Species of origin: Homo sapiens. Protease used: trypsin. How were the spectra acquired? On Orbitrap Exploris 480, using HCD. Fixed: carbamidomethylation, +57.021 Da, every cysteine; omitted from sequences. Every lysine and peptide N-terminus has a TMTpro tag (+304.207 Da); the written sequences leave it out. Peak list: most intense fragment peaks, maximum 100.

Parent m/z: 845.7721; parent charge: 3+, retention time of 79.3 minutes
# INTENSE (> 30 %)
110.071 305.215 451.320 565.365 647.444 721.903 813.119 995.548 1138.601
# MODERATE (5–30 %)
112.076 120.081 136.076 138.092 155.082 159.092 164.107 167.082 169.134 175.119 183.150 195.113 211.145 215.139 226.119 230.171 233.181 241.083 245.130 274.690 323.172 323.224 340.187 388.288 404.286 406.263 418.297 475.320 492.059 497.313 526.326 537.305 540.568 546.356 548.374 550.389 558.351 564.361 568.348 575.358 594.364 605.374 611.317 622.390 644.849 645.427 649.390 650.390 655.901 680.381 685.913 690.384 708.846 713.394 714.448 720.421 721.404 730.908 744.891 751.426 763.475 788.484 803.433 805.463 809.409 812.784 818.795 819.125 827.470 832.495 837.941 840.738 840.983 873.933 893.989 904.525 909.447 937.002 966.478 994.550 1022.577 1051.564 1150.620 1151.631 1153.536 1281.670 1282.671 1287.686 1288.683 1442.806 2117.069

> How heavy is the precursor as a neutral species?
The value is 2534.294 Da, the product of (m/z − 1.00728) and 3.

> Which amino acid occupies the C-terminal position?
The residue is lysine (K).

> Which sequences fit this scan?
TMIIS(ph)PERLDPFADGGK
P(correct): 90%

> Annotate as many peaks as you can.
451.32 [y1] | 565.37 [y3] | 751.43 [y5] | 995.55 [y7] | 690.38 [y10 2+] | 803.43 [y12 2+] | 406.26 [b1] | 537.31 [b2] | 650.39 [b3] | 763.48 [b4] | 837.94 [y13-H3PO4 2+] | 832.50 [b5-H3PO4] | 1442.81 [b10-H3PO4] | 721.90 [b10-H3PO4 2+] | 937.00 [b14-H3PO4 2+] | 622.39 [a3] | 813.12 [p-H3PO4 3+] | 611.32 [internal-PERLD] | 120.08 [Imm-F] | 305.22 [cleaved tag]

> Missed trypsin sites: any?
Missed cleavages: 1; C-terminal to R8.

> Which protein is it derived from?
Splicing factor 3B subunit 1 (SF3B1, O75533), residues 125 to 141.

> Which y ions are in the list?
y1, y3, y5, y7, y10 and y12.